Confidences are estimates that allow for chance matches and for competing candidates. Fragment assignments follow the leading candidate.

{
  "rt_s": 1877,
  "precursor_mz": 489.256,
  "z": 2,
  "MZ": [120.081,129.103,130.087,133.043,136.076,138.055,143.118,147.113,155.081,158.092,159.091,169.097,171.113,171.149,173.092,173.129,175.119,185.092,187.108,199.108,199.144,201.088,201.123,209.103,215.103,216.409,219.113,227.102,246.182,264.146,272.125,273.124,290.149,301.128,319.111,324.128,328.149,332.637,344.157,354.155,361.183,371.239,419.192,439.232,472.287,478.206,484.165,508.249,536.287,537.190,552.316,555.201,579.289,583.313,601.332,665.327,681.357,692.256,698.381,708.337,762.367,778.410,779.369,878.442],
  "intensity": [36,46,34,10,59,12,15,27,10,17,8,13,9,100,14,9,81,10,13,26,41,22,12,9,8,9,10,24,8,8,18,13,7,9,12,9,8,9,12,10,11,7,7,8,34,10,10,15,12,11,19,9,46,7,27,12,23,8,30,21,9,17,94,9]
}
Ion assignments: [(120.081, "imm(F)"), (158.092, "y1-NH3"), (171.149, "a2"), (175.119, "y1"), (199.144, "b2"), (272.125, "int AEA"), (273.124, "y2-NH3"), (290.149, "y2"), (344.157, "y3-NH3"), (361.183, "y3"), (419.192, "int AEAF"), (508.249, "y4"), (579.289, "y5"), (708.337, "y6"), (779.369, "y7"), (878.442, "y8")]
Proposed sequence: VVAEAFADR [99%]
Mods: none | Molecular formula: C43H68N12O14 | Explained intensity: 42% | Bond coverage: 8 of 8 | From protein: 5-oxoprolinase subunit A (pxpA, B4EWE9) | Organism: Proteus mirabilis | Measured neutral mass: 976.497 Da | Residues whose order the peaks leave open: none
Another precursor seems to contribute: VTPEIYTR (2+), giving b2 201.123, y3 439.232, y4 552.316, y5 681.357, y6 778.410

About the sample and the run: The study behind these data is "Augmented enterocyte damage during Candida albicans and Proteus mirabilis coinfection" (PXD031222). The study's record names Candida albicans and Proteus mirabilis HI4320. Conditions of this sample: strain: HI4320; medium: KBM cell culture medium; treatment: none (unconditioned medium); time: 5 h. Proteolytic enzyme: trypsin. MS used: Q Exactive HF.